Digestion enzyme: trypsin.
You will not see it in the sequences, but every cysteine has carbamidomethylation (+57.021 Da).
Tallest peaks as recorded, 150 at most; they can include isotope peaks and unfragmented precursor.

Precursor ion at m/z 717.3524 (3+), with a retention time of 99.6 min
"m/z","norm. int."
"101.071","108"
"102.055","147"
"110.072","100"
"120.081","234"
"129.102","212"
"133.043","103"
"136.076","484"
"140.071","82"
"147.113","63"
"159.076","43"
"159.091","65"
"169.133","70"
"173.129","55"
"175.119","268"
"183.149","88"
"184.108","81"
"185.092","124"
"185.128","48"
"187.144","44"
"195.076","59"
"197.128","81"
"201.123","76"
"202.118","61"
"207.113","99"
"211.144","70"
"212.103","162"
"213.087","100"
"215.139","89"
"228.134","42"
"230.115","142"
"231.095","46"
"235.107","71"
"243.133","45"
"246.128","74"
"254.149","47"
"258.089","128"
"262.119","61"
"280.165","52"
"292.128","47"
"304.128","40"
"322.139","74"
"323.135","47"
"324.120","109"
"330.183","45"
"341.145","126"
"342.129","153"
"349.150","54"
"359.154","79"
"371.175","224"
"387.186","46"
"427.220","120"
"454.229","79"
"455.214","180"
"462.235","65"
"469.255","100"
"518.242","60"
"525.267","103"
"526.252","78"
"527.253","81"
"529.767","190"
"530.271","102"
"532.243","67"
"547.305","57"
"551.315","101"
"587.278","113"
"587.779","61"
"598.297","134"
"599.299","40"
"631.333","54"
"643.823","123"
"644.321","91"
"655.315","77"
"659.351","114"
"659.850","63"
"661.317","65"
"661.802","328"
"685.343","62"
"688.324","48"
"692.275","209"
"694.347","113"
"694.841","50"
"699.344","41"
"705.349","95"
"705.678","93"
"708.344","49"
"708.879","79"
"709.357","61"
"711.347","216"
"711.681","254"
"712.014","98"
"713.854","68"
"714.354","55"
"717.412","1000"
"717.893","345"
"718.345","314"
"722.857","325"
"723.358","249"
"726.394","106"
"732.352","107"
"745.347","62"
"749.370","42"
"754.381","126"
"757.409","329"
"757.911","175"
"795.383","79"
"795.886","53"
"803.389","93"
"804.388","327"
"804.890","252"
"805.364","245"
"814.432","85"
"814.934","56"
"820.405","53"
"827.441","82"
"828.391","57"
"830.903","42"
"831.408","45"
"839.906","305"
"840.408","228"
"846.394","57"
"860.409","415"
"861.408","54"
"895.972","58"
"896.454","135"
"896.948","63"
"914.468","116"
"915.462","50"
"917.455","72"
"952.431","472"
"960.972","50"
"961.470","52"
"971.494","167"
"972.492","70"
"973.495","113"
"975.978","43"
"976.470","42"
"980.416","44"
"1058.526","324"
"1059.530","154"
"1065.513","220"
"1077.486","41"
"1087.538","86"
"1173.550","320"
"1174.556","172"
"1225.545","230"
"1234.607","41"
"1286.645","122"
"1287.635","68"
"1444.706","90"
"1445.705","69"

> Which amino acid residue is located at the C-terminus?
The residue is arginine (R).

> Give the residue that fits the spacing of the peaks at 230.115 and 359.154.
Spacing 129.039 -> glutamate (E), residue mass 129.043.

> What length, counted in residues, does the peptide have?
It has 19 residues.

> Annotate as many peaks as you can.
y(1) 175.119
y(3) 469.255
y(4) 598.297
y(5) 726.394
y(6) 827.441
y(7) 914.468
y(8) 971.494
y(9) 1058.526
y(9) 2+ 529.767
y(10) 1173.550
y(10) 2+ 587.278
y(11) 1286.645
y(11) 2+ 643.823
y(12) 2+ 694.347
y(13) 1444.706
y(13) 2+ 722.857
y(14) 2+ 804.388
y(15) 2+ 839.906
y(16) 2+ 896.454
y(17) 2+ 960.972
b(2) 230.115
b(3) 359.154
y(12)-H2O 2+ 685.343
y(13)-H2O 2+ 713.854
y(14)-H2O 2+ 795.383
y(15)-H2O 2+ 830.903
b(2)-H2O 212.103
b(2)-NH3 213.087
b(3)-H2O 341.145
b(3)-NH3 342.129
b(4)-H2O 454.229
b(4)-NH3 455.214
b(5)-H2O 525.267
b(5)-NH3 526.252
b(6)-H2O 688.324
b(7)-H2O 745.347
b(8)-H2O 846.394
a(1) 101.071
a(2) 202.118
precursor-H2O 3+ 711.347
internal GT 159.076
internal IA 185.128
internal TL-CO 187.144
internal TL-H2O 197.128
internal AY-CO 207.113
internal TL 215.139
internal TE 231.095
internal AY 235.107
internal EI 243.133
internal AYG 292.128
internal YGT-H2O 304.128
internal YGT 322.139
internal GTLD 387.186
imm. E 102.055
imm. F 120.081
imm. Y 136.076
y(9) 2+ M+1 530.271
y(10) 2+ M+1 587.779
y(4) M+1 599.299
y(11) 2+ M+1 644.321
precursor-H2O 3+ M+1 711.681
precursor-H2O 3+ M+2 712.014
y(13)-H2O 2+ M+1 714.354
y(13) 2+ M+1 723.358
y(14)-H2O 2+ M+1 795.886
y(14) 2+ M+1 804.890
y(15)-H2O 2+ M+1 831.408
y(15) 2+ M+1 840.408
y(16) 2+ M+1 896.948
y(17) 2+ M+1 961.470
y(8) M+1 972.492
y(9) M+1 1059.530
y(10) M+1 1174.556
y(13) M+1 1445.705

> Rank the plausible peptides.
QTEIAYGTLDSGSTKEFFR
Certainty: 99%
Further peaks fit a co-eluting peptide: ISFNLGAAEEVER (2+), giving b(2) 201.123, b(4) 462.235, y(5) 661.317, y(6) 732.352, y(7) 803.389, y(8) 860.409, y(9) 973.495, y(10) 1087.538, y(11) 1234.607